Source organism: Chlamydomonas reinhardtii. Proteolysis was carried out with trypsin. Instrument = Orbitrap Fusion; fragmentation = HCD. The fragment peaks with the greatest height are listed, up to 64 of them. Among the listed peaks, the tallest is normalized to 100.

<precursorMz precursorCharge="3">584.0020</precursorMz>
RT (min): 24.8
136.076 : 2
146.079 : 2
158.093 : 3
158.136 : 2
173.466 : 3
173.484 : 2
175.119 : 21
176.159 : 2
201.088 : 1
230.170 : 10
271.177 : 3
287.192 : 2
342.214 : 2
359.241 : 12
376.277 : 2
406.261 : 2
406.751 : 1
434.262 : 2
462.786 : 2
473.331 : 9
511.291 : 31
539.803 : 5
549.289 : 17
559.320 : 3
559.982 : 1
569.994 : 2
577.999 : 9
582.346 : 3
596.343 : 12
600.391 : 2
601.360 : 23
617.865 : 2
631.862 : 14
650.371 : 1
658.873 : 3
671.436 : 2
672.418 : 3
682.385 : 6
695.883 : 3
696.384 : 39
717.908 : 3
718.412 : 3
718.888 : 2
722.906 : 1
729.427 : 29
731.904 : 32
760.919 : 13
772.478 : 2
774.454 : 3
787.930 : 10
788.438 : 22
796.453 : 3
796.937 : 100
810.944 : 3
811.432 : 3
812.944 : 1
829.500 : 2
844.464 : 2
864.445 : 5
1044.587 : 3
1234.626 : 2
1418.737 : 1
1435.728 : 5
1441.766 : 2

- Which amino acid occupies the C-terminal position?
  It is arginine (R).

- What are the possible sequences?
  [TMT6plex]-GFDK[TMT6plex]DGLAEALR
Chance of being right: 0.99
Alternatives: none

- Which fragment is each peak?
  {"696.38": "b9++", "731.90": "b10++", "511.29": "b5++", "729.43": "y7", "601.36": "y9++", "788.44": "b11++", "175.12": "y1", "549.29": "b3", "631.86": "b8++", "359.24": "y3", "596.34": "b7++", "230.17": "whole tag", "578.00": "precursor-H2O+++", "539.80": "b6++", "158.09": "y1-NH3", "559.32": "y5", "658.87": "y10++", "271.18": "y2-NH3", "434.26": "b2", "342.21": "y3-NH3", "287.19": "b1", "201.09": "internal AE"}

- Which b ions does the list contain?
  b1, b2, b3, b5, b6, b7, b8, b9, b10 and b11.

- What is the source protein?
  Malate dehydrogenase, mitochondrial (Q42686), residues 117 to 128 (shared; other genes: 1).

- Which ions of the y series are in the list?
  y1, y3, y5, y7, y9 and y10.

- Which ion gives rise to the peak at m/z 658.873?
  Ion: y10++. m/z: 658.873. Corresponds to the last 10 residues (DKDGLAEALR), charge 2+.